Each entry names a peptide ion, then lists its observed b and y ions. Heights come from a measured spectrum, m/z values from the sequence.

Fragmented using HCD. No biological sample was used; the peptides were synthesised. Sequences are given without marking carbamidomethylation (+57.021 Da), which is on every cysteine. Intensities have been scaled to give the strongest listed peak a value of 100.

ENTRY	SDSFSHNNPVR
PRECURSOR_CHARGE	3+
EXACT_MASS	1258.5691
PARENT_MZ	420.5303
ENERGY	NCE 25
mass_to_charge=175.119 ab=9 annotation=y1,
mass_to_charge=186.124 ab=5 annotation=y3(2+),
mass_to_charge=203.066 ab=38 annotation=b2,
mass_to_charge=274.187 ab=2 annotation=y2,
mass_to_charge=290.098 ab=3 annotation=b3,
mass_to_charge=368.696 ab=22 annotation=y6(2+),
mass_to_charge=371.240 ab=19 annotation=y3,
mass_to_charge=412.212 ab=41 annotation=y7(2+),
mass_to_charge=485.283 ab=11 annotation=y4,
mass_to_charge=485.746 ab=22 annotation=y8(2+),
mass_to_charge=529.262 ab=100 annotation=y9(2+),
mass_to_charge=586.776 ab=29 annotation=y10(2+),
mass_to_charge=599.326 ab=24 annotation=y5,
mass_to_charge=736.385 ab=9 annotation=y6,
mass_to_charge=823.417 ab=15 annotation=y7
END

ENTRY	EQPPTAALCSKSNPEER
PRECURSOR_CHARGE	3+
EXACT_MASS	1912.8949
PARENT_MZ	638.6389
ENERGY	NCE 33
mass_to_charge=175.119 ab=5 annotation=y1,
mass_to_charge=258.108 ab=13 annotation=b2,
mass_to_charge=265.632 ab=1 annotation=y4(2+),
mass_to_charge=304.162 ab=8 annotation=y2,
mass_to_charge=473.733 ab=1 annotation=y8(2+),
mass_to_charge=530.257 ab=10 annotation=y4,
mass_to_charge=553.262 ab=77 annotation=b5,
mass_to_charge=553.748 ab=3 annotation=y9(2+),
mass_to_charge=610.290 ab=4 annotation=y10(2+),
mass_to_charge=644.300 ab=4 annotation=y5,
mass_to_charge=645.809 ab=7 annotation=y11(2+),
mass_to_charge=681.328 ab=10 annotation=y12(2+),
mass_to_charge=731.332 ab=12 annotation=y6,
mass_to_charge=731.851 ab=12 annotation=y13(2+),
mass_to_charge=780.378 ab=41 annotation=y14(2+),
mass_to_charge=828.904 ab=100 annotation=y15(2+),
mass_to_charge=859.427 ab=3 annotation=y7,
mass_to_charge=946.459 ab=5 annotation=y8,
mass_to_charge=1106.490 ab=7 annotation=y9,
mass_to_charge=1219.574 ab=4 annotation=y10,
mass_to_charge=1290.611 ab=2 annotation=y11,
mass_to_charge=1462.695 ab=2 annotation=y13
END

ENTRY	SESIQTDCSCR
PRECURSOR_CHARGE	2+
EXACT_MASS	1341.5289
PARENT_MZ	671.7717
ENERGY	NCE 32
mass_to_charge=175.119 ab=6 annotation=y1,
mass_to_charge=217.082 ab=53 annotation=b2,
mass_to_charge=304.114 ab=51 annotation=b3,
mass_to_charge=335.150 ab=6 annotation=y2,
mass_to_charge=417.198 ab=4 annotation=b4,
mass_to_charge=422.182 ab=13 annotation=y3,
mass_to_charge=463.676 ab=5 annotation=y7(2+),
mass_to_charge=545.257 ab=2 annotation=b5,
mass_to_charge=582.212 ab=34 annotation=y4,
mass_to_charge=697.239 ab=33 annotation=y5,
mass_to_charge=798.287 ab=88 annotation=y6,
mass_to_charge=926.345 ab=100 annotation=y7,
mass_to_charge=1039.430 ab=16 annotation=y8,
mass_to_charge=1126.462 ab=28 annotation=y9
END

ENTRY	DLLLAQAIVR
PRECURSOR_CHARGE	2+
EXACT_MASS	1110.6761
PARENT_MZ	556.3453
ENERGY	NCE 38
mass_to_charge=175.119 ab=20 annotation=y1,
mass_to_charge=229.118 ab=100 annotation=b2,
mass_to_charge=274.187 ab=8 annotation=y2,
mass_to_charge=342.202 ab=30 annotation=b3,
mass_to_charge=387.271 ab=7 annotation=y3,
mass_to_charge=455.286 ab=3 annotation=b4,
mass_to_charge=458.309 ab=15 annotation=y4,
mass_to_charge=586.367 ab=26 annotation=y5,
mass_to_charge=657.404 ab=87 annotation=y6,
mass_to_charge=770.488 ab=65 annotation=y7,
mass_to_charge=883.572 ab=21 annotation=y8
END

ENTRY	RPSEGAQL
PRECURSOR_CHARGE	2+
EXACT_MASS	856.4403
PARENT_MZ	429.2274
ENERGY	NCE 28
mass_to_charge=132.102 ab=28 annotation=y1,
mass_to_charge=254.161 ab=5 annotation=b2,
mass_to_charge=260.160 ab=4 annotation=y2,
mass_to_charge=264.132 ab=4 annotation=b5(2+),
mass_to_charge=299.651 ab=19 annotation=b6(2+),
mass_to_charge=341.193 ab=1 annotation=b3,
mass_to_charge=363.680 ab=5 annotation=b7(2+),
mass_to_charge=470.236 ab=8 annotation=b4,
mass_to_charge=527.257 ab=40 annotation=b5,
mass_to_charge=598.294 ab=100 annotation=b6,
mass_to_charge=726.353 ab=58 annotation=b7
END

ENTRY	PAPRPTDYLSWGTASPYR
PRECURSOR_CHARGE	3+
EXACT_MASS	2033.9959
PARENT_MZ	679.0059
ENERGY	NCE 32
mass_to_charge=169.097 ab=12 annotation=b2,
mass_to_charge=175.119 ab=5 annotation=y1,
mass_to_charge=218.121 ab=1 annotation=y3(2+),
mass_to_charge=368.193 ab=15 annotation=b7(2+),
mass_to_charge=422.251 ab=2 annotation=b4,
mass_to_charge=435.235 ab=14 annotation=y3,
mass_to_charge=449.725 ab=15 annotation=b8(2+),
mass_to_charge=469.230 ab=2 annotation=y8(2+),
mass_to_charge=506.267 ab=7 annotation=b9(2+),
mass_to_charge=522.267 ab=24 annotation=y4,
mass_to_charge=549.783 ab=8 annotation=b10(2+),
mass_to_charge=593.304 ab=25 annotation=y5,
mass_to_charge=671.333 ab=1 annotation=b12(2+),
mass_to_charge=694.352 ab=28 annotation=y6,
mass_to_charge=735.378 ab=29 annotation=b7,
mass_to_charge=751.373 ab=100 annotation=y7,
mass_to_charge=898.442 ab=40 annotation=b8,
mass_to_charge=933.960 ab=16 annotation=y16(2+),
mass_to_charge=937.453 ab=28 annotation=y8,
mass_to_charge=969.479 ab=3 annotation=y17(2+),
mass_to_charge=1011.526 ab=20 annotation=b9,
mass_to_charge=1024.485 ab=29 annotation=y9,
mass_to_charge=1098.558 ab=21 annotation=b10,
mass_to_charge=1137.569 ab=3 annotation=y10
END

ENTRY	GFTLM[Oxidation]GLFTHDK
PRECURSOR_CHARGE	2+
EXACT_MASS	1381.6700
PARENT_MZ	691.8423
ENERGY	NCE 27
mass_to_charge=147.113 ab=10 annotation=y1,
mass_to_charge=205.097 ab=27 annotation=b2,
mass_to_charge=262.140 ab=21 annotation=y2,
mass_to_charge=306.145 ab=64 annotation=b3,
mass_to_charge=399.199 ab=27 annotation=y3,
mass_to_charge=419.229 ab=10 annotation=b4,
mass_to_charge=482.731 ab=24 annotation=y8(2+),
mass_to_charge=500.246 ab=35 annotation=y4,
mass_to_charge=539.273 ab=49 annotation=y9(2+),
mass_to_charge=566.264 ab=9 annotation=b5,
mass_to_charge=589.797 ab=89 annotation=y10(2+),
mass_to_charge=623.286 ab=4 annotation=b6,
mass_to_charge=647.315 ab=43 annotation=y5,
mass_to_charge=663.332 ab=8 annotation=y11(2+),
mass_to_charge=736.370 ab=6 annotation=b7,
mass_to_charge=760.399 ab=13 annotation=y6,
mass_to_charge=817.420 ab=100 annotation=y7,
mass_to_charge=883.438 ab=3 annotation=b8,
mass_to_charge=964.456 ab=96 annotation=y8,
mass_to_charge=984.486 ab=3 annotation=b9,
mass_to_charge=1077.540 ab=36 annotation=y9,
mass_to_charge=1121.545 ab=7 annotation=b10,
mass_to_charge=1178.587 ab=21 annotation=y10,
mass_to_charge=1236.572 ab=6 annotation=b11
END

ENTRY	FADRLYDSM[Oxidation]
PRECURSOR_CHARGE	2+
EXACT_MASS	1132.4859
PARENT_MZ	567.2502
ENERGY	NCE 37
mass_to_charge=166.053 ab=100 annotation=y1,
mass_to_charge=219.113 ab=11 annotation=b2,
mass_to_charge=253.085 ab=41 annotation=y2,
mass_to_charge=334.140 ab=4 annotation=b3,
mass_to_charge=368.112 ab=3 annotation=y3,
mass_to_charge=441.211 ab=1 annotation=b7(2+),
mass_to_charge=490.241 ab=46 annotation=b4,
mass_to_charge=531.176 ab=1 annotation=y4,
mass_to_charge=603.325 ab=16 annotation=b5,
mass_to_charge=766.388 ab=20 annotation=b6,
mass_to_charge=800.361 ab=2 annotation=y6,
mass_to_charge=881.415 ab=96 annotation=b7,
mass_to_charge=915.388 ab=10 annotation=y7,
mass_to_charge=968.447 ab=16 annotation=b8,
mass_to_charge=986.425 ab=9 annotation=y8
END

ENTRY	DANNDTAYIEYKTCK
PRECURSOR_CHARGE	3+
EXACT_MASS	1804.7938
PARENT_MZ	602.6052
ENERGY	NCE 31
mass_to_charge=147.113 ab=12 annotation=y1,
mass_to_charge=187.071 ab=53 annotation=b2,
mass_to_charge=301.114 ab=9 annotation=b3,
mass_to_charge=307.143 ab=16 annotation=y2,
mass_to_charge=350.178 ab=14 annotation=y5(2+),
mass_to_charge=408.191 ab=40 annotation=y3,
mass_to_charge=414.700 ab=8 annotation=y6(2+),
mass_to_charge=471.242 ab=24 annotation=y7(2+),
mass_to_charge=536.286 ab=30 annotation=y4,
mass_to_charge=552.773 ab=39 annotation=y8(2+),
mass_to_charge=588.292 ab=54 annotation=y9(2+),
mass_to_charge=638.816 ab=35 annotation=y10(2+),
mass_to_charge=696.329 ab=27 annotation=y11(2+),
mass_to_charge=699.349 ab=60 annotation=y5,
mass_to_charge=750.336 ab=8 annotation=b13(2+),
mass_to_charge=753.351 ab=35 annotation=y12(2+),
mass_to_charge=810.372 ab=36 annotation=y13(2+),
mass_to_charge=828.392 ab=100 annotation=y6,
mass_to_charge=845.891 ab=14 annotation=y14(2+),
mass_to_charge=941.476 ab=78 annotation=y7,
mass_to_charge=1104.539 ab=61 annotation=y8,
mass_to_charge=1175.577 ab=27 annotation=y9,
mass_to_charge=1276.624 ab=9 annotation=y10
END

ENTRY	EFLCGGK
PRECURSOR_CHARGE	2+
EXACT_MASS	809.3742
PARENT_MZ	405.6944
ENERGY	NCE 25
mass_to_charge=147.113 ab=6 annotation=y1,
mass_to_charge=204.134 ab=7 annotation=y2,
mass_to_charge=211.097 ab=2 annotation=y4(2+),
mass_to_charge=261.156 ab=61 annotation=y3,
mass_to_charge=267.639 ab=21 annotation=y5(2+),
mass_to_charge=277.118 ab=5 annotation=b2,
mass_to_charge=341.173 ab=3 annotation=y6(2+),
mass_to_charge=421.186 ab=100 annotation=y4,
mass_to_charge=534.270 ab=61 annotation=y5,
mass_to_charge=681.339 ab=4 annotation=y6
END